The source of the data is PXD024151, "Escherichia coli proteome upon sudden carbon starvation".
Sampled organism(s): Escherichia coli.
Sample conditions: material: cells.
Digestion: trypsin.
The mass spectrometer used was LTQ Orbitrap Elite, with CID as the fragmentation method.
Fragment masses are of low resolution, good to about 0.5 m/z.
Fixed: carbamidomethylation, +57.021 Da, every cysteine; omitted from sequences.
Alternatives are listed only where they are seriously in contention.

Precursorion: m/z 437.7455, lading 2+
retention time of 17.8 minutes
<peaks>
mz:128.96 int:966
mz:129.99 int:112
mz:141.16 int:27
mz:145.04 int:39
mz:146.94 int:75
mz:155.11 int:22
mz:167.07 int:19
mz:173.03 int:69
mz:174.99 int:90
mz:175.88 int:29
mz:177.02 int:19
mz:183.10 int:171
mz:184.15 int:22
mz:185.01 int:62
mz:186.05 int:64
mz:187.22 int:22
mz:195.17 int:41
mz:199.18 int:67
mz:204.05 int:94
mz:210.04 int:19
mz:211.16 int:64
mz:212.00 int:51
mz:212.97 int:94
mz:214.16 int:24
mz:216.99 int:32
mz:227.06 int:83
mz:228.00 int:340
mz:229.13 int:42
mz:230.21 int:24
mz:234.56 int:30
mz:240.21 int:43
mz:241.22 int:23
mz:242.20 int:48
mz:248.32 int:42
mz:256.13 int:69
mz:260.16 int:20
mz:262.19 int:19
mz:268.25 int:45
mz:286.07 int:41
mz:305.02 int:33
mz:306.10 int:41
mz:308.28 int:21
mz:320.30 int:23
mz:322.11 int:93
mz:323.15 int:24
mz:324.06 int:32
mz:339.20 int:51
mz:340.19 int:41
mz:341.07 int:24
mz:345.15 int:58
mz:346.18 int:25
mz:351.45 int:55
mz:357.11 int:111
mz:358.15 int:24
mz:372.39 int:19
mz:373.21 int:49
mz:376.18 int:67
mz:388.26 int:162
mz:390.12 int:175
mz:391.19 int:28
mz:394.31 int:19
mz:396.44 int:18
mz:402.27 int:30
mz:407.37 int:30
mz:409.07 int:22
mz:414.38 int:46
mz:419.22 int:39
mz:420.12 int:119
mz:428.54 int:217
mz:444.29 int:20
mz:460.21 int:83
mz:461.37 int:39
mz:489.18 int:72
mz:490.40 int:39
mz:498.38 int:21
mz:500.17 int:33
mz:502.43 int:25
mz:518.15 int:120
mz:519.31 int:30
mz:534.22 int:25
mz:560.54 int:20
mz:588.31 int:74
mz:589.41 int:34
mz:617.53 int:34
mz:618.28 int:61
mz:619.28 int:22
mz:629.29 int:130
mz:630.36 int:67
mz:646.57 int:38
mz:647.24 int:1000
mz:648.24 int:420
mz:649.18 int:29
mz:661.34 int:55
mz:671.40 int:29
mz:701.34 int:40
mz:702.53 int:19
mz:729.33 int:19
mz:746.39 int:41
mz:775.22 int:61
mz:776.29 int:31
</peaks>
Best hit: VKEQWGK
Reliability: 99%
Elemental formula: C40H63N11O11
Monoisotopic mass: 873.4709 Da
Error: +6.4 ppm
Matched intensity: 54%
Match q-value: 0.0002
Protein match: UPF0337 protein YjbJ (yjbJ, P68207)
Protein's organism: Escherichia coli
Residues the ladder does not order: none
Ion assignments: 128.96 is y(1)-H2O, 146.94 is y(1), 186.05 is y(2)-H2O, 204.05 is y(2), 210.04 is b(2)-H2O, 228.00 is b(2), 339.20 is b(3)-H2O, 357.11 is b(3), 358.15 is b(3)+i, 388.26 is y(6)^2, 390.12 is y(3), 391.19 is y(3)+i, 428.54 is prec-H2O^2, 518.15 is y(4), 519.31 is y(4)+i, 629.29 is y(5)-H2O, 630.36 is y(5)-H2O+i, 647.24 is y(5), 648.24 is y(5)+i